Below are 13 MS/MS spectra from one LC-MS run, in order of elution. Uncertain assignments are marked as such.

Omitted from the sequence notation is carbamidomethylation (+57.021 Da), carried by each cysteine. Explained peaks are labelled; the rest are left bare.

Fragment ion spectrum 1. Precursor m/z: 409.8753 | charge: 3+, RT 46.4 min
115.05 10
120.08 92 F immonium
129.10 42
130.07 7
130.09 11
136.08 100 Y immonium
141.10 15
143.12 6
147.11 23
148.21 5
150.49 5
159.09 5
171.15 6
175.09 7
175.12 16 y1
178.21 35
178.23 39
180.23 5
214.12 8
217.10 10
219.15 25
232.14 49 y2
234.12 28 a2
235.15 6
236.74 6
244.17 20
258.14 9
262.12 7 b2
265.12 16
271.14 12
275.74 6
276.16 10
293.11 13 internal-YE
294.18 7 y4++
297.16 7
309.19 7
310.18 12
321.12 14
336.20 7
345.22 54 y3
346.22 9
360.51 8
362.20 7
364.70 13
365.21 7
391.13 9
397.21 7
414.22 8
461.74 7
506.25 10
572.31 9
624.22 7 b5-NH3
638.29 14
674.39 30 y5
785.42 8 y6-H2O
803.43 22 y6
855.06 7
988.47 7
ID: NFYESK(+114.04)IGR
Conf.: 99%
Lower-ranked matches: nothing close
Molecular formula: C54H82N16O17; Backbone bonds with an ion: 7 of 8; Protein match: Thiosulfate sulfurtransferase/rhodanese-like domain-containing protein 2 (TSTD2, Q5T7W7)

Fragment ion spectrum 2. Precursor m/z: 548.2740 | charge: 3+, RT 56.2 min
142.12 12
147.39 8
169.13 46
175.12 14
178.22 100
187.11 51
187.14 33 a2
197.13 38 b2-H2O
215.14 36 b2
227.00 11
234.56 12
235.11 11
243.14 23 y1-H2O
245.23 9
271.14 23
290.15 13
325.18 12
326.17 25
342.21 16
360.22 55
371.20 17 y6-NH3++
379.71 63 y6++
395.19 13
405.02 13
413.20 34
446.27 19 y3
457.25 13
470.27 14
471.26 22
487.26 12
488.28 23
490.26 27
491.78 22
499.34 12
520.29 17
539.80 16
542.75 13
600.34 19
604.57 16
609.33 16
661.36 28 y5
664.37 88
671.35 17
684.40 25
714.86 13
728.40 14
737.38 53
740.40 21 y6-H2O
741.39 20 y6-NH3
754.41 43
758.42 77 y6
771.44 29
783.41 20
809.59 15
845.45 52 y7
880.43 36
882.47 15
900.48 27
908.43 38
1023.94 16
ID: LTFDSSFSPNTGKK(+114.04)
Conf.: 55%
Lower-ranked matches: LTFDSSFSPNTGK(+114.04)K - 35%
The doubt is over which residue is modified.
Protein match: Non-selective voltage-gated ion channel VDAC1 (VDAC1, P21796)

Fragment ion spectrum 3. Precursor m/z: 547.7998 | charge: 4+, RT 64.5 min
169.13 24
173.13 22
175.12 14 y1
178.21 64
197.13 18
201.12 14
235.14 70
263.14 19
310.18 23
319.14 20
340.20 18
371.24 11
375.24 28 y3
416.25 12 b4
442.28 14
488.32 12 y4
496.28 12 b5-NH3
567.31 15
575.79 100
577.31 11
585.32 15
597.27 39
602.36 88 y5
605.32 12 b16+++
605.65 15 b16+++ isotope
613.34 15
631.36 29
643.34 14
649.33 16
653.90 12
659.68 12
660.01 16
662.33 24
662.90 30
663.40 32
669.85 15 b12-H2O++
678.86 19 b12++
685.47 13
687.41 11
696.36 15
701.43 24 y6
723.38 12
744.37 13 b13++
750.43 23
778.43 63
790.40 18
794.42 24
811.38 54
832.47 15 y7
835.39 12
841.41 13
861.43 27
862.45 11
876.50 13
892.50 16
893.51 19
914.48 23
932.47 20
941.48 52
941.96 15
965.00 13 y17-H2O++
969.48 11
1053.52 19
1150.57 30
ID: KISSPTGSK(+114.04)DLQMVNISLR
Conf.: 80%
Lower-ranked matches: K(+114.04)ISSPTGSKDLQMVNISLR - 5%
The doubt is over which residue is modified.
Protein match: Prohibitin-2 (PHB2, Q99623)

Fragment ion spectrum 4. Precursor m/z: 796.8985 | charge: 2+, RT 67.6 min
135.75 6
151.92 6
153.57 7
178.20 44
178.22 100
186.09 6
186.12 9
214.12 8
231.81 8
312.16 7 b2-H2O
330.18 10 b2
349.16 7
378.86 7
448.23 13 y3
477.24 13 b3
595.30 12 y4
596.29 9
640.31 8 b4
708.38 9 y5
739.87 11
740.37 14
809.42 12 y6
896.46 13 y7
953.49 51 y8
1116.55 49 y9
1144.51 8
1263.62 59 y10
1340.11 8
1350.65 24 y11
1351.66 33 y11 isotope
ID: K(+114.04)SFYGSTLFLCR
Conf.: 99%
Lower-ranked matches: nothing close
Molecular formula: C72H109N19O20S; Backbone bonds with an ion: 9 of 11; Protein match: Fatty acid synthase (FASN, P49327)

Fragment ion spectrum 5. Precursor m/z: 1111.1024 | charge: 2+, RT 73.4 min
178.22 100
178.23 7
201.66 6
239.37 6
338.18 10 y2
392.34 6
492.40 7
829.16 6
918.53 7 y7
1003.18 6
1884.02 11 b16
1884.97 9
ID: LIYAGK(+114.04)ILSDDVPIRDYR
Conf.: 60%
Lower-ranked matches: nothing close

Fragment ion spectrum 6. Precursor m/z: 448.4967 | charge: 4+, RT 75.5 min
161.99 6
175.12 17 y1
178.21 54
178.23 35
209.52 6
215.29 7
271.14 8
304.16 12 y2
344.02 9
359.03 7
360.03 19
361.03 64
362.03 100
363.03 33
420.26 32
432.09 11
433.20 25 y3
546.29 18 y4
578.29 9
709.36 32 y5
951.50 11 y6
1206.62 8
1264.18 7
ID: EKINELLK(+114.04)YIEER
Conf.: 55%
Lower-ranked matches: EK(+114.04)INELLKYIEER - 40%
The doubt is over which residue is modified.
Protein match: Structural maintenance of chromosomes protein 3 (SMC3, Q9UQE7)

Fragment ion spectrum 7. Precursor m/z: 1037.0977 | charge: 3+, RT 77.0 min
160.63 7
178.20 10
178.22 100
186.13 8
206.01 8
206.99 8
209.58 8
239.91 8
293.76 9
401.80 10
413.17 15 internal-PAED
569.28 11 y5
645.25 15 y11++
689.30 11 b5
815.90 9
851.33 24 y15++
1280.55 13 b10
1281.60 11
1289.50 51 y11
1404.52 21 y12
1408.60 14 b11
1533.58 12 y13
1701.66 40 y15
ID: MEK(+114.04)GEPYMSIQPAEDPDDYDDGFSMK
Conf.: 90%
Lower-ranked matches: nothing close
Molecular formula: C132H193N31O50S3; Backbone bonds with an ion: 7 of 25; Protein match: SWI/SNF-related matrix-associated actin-dependent regulator of chromatin subfamily E member 1 (SMARCE1, Q969G3)

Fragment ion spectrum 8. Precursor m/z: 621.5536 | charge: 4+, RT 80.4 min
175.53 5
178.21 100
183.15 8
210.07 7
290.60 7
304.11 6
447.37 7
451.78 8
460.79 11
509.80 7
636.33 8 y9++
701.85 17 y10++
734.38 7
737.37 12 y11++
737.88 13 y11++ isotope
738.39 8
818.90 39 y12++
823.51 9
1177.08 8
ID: YEAPWTVYAMNWSVRPDK(+114.04)R
Conf.: 60%
Lower-ranked matches: nothing close

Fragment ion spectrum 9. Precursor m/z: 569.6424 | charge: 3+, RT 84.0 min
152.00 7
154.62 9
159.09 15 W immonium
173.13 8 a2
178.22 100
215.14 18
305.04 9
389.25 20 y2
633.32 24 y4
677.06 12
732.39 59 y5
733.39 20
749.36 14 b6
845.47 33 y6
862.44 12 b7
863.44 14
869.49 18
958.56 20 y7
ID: LSSFWQLIVDEK(+114.04)K
Conf.: 85%
Lower-ranked matches: LSSFWQLIVDEKK(+114.04) - 5%
The doubt is over which residue is modified.
Molecular formula: C79H123N19O23; Backbone bonds with an ion: 5 of 12; Protein match: Stalled ribosome sensor GCN1 (GCN1, Q92616)

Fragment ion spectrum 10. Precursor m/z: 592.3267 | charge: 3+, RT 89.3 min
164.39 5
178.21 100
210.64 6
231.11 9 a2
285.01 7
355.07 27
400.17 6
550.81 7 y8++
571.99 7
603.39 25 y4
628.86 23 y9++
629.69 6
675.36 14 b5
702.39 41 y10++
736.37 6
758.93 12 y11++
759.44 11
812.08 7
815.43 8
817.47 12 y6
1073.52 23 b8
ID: (-17.03)-QFLFRPWDVTK(+114.04)LK
Conf.: 85%
Lower-ranked matches: (-17.03)-QFLFRPWDVTKLK(+114.04) - 10%
The doubt is over which residue is modified.
Molecular formula: C86H127N21O20; Backbone bonds with an ion: 7 of 12; Protein match: Ubiquitin-like modifier-activating enzyme 1 (UBA1, P22314)

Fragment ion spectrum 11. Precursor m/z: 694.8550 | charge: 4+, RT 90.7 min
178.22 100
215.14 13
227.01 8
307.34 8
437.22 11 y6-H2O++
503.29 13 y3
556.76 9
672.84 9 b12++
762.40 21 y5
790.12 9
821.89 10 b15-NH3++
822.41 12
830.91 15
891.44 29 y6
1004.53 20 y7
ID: FGSQIFIEHVADVDTLLECVNK(+114.04)K
Conf.: 55%
Lower-ranked matches: nothing close

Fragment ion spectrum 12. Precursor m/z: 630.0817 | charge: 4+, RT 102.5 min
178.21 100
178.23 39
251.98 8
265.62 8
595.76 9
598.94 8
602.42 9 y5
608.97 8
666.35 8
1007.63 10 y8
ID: YSFHDVK(+114.04)DYIQEYLTLLKK
Conf.: 60%
Lower-ranked matches: nothing close

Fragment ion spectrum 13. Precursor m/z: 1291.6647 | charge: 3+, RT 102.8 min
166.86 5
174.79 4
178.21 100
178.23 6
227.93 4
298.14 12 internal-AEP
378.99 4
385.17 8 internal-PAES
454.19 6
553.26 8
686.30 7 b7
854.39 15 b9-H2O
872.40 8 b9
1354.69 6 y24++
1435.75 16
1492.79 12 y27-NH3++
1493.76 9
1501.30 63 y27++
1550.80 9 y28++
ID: TAEPAESSVPPVTSIGIDNLGLK(+114.04)LEENLQETHSAVL
Conf.: 60%
Lower-ranked matches: nothing close

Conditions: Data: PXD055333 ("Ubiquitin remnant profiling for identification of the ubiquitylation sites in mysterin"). Sample: Homo sapiens. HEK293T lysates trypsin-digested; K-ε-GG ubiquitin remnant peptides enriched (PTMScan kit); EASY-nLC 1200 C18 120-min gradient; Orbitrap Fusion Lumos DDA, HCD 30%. Recorded for this sample: strain: HEK293T; material: cells; genotype: mysterin wild type overexpression; extract: K-ε-GG ubiquitin remnant peptide enrichment. Proteins were subjected to digestion with trypsin. Note that the data were acquired on Orbitrap Fusion Lumos with HCD fragmentation.